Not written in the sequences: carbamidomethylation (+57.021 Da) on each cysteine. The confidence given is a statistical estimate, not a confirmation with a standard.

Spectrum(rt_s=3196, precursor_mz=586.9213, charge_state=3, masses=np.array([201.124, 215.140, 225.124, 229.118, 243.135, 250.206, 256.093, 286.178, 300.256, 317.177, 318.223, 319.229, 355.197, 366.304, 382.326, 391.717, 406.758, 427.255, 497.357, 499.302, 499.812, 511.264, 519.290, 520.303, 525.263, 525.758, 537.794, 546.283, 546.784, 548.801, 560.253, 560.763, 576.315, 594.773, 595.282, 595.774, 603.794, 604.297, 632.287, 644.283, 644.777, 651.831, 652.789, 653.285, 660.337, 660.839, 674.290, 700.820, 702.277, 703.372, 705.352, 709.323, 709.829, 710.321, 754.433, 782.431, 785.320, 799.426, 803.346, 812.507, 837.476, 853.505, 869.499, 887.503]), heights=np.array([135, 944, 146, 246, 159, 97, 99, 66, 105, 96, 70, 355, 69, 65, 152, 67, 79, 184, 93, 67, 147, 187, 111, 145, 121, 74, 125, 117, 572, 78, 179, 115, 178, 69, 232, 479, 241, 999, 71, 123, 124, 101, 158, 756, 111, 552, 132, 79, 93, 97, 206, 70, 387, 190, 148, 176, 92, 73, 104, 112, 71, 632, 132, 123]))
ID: EIIDAS[Phospho]DK[Label:2H(4)]EGMS[Phospho]PAK[Label:2H(4)] (prob. 99%)
Modified residues: phosphorylation on S6, a SILAC label on K8, phosphorylation on S12 and a SILAC label on K15 | Molecular formula: C66H105[2H]8N17O32P2S | Calculated mass: 1757.7436 Da | Precursor mass error: -0.8 ppm | Explained intensity: 35% | Cleavages seen: 4 of 14 | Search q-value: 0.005 | Protein: Serine/threonine-protein kinase PRP4 homolog (PRP4K, Q13523) | Position in protein: 82-96 | Organism: Homo sapiens | Measured neutral mass: 1757.742 Da
Annotation: y3 = 319.229, y6 = 674.290, y12^2 = 702.277, b2 = 243.135, y5-H3PO4 = 519.290, y6-H3PO4 = 576.315, y7-H3PO4 = 705.352, y7-H2O = 785.320, y8-H3PO4 = 837.476, y10-H3PO4^2 = 560.253, y11-H3PO4^2 = 595.774, y12-H3PO4^2 = 653.285, y13-H3PO4^2 = 709.829, b2-H2O = 225.124, a2 = 215.140

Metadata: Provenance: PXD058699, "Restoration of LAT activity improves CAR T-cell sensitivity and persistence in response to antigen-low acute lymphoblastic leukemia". Biological source: Homo sapiens. The sample: strain: Jurkat (CD22BBz CAR clone) co-incubated with NALM6; material: cells; time: 15 min co-incubation; extract: phosphopeptides (TiO2 and Fe-NTA enrichment); fraction: high pH fraction 5. Enzyme used for proteolysis: trypsin. Instrument: Q Exactive HF-X (fragmentation by HCD).